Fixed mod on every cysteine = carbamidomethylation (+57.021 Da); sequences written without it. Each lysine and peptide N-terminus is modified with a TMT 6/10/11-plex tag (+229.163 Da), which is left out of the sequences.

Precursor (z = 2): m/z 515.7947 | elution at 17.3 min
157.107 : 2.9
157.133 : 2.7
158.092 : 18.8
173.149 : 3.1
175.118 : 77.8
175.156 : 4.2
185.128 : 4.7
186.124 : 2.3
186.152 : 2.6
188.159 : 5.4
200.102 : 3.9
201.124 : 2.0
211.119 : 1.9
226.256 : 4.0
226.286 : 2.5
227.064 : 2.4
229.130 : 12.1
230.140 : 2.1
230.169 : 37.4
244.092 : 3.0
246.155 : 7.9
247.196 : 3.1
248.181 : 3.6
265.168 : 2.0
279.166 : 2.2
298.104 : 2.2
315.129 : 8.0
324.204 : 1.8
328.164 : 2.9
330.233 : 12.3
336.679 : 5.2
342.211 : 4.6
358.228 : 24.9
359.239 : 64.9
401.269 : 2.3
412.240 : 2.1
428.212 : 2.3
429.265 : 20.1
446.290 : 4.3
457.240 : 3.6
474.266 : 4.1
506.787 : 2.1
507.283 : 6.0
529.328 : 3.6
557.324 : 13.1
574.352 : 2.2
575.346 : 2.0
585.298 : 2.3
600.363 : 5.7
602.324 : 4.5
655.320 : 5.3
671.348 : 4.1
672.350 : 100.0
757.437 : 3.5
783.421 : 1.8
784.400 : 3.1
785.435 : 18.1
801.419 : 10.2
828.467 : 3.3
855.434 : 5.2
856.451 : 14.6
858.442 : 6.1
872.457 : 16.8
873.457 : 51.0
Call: QAQDLAR
How sure: almost certain
Modifications: only the fixed ones; Monoisotopic mass: 1029.5770 Da; Intensity explained: 72%; Bond coverage: 6 of 6; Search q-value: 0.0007; Observed mass: 1029.575 Da; Order not shown by the fragments: none
Peaks accounted for: 157.107 (y1-18) | 157.133 (internal LA-28) | 158.092 (y1-17) | 175.118 (y1) | 185.128 (internal LA) | 200.102 (internal AQ) | 229.130 (y2-17) | 230.169 (cleaved tag) | 244.092 (internal QD) | 246.155 (y2) | 315.129 (internal AQD) | 330.233 (a1) | 342.211 (y3-17) | 358.228 (b1) | 359.239 (y3) | 401.269 (a2) | 412.240 (b2-17) | 428.212 (internal AQDL) | 429.265 (b2) | 457.240 (y4-17) | 474.266 (y4) | 506.787 (parent-18^2) | 507.283 (parent-17^2) | 529.328 (a3) | 557.324 (b3) | 585.298 (y5-17) | 602.324 (y5) | 655.320 (b4-17) | 672.350 (b4) | 757.437 (a5) | 785.435 (b5)

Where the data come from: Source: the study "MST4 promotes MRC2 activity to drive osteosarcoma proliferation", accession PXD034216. Taxonomy: Homo sapiens. Sample conditions: strain: SaOS-2; material: osteosarcoma cells; tmt mix: MST4 overexpression and empty vector control, three replicates each. Digestion was done with trypsin. Mass spectrometer: Orbitrap Fusion. Fragmentation method: HCD.